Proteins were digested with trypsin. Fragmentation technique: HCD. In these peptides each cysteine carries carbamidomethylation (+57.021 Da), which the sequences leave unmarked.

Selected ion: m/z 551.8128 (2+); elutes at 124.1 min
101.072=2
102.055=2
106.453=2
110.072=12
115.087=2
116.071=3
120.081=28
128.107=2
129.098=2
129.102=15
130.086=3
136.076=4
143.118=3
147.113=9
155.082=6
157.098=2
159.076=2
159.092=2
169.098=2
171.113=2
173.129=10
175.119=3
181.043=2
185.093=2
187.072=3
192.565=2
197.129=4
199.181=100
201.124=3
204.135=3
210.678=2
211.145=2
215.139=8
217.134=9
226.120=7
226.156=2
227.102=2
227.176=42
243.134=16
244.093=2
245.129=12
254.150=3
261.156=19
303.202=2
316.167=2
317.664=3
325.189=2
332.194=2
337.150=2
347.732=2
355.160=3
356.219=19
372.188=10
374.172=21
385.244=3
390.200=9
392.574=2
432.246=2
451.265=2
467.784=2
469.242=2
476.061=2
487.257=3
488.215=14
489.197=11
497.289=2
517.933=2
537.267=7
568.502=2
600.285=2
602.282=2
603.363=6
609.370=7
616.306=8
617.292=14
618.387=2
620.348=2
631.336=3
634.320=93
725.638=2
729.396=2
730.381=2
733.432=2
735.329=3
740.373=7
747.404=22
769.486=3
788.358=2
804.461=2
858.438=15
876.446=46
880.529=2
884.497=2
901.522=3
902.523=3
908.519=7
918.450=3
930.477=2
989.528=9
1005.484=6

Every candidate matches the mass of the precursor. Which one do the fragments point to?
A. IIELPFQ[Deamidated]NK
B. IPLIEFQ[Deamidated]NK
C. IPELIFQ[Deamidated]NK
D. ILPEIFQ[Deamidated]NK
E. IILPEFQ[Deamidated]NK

Answer: A
Count the b and y ions that match: 11 for A, 6 for B, 6 for C, 7 for D and 7 for E.

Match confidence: 98%
Ions assigned: 199.181 [a2], 634.320 [y5], 876.446 [y7], 227.176 [b2], 120.081 [immonium F], 747.404 [y6], 374.172 [internal PFQ[Deamidated]], 261.156 [y2], 356.219 [b3], 243.134 [internal IE], 129.102 [y1-H2O], 858.438 [y7-H2O], 488.215 [internal PFQ[Deamidated]N], 617.292 [y5-NH3], 245.129 [internal PF], 372.188 [y3-H2O], 989.528 [y8], 217.134 [internal PF-CO], 390.200 [y3], 147.113 [y1], 215.139 [internal IE-CO], 537.267 [y4], 130.086 [y1-NH3], 487.257 [internal ELPF], 317.664 [y5++], 102.055 [immonium E], 211.145 [internal LP], 244.093 [internal Q[Deamidated]N], 730.381 [y6-NH3]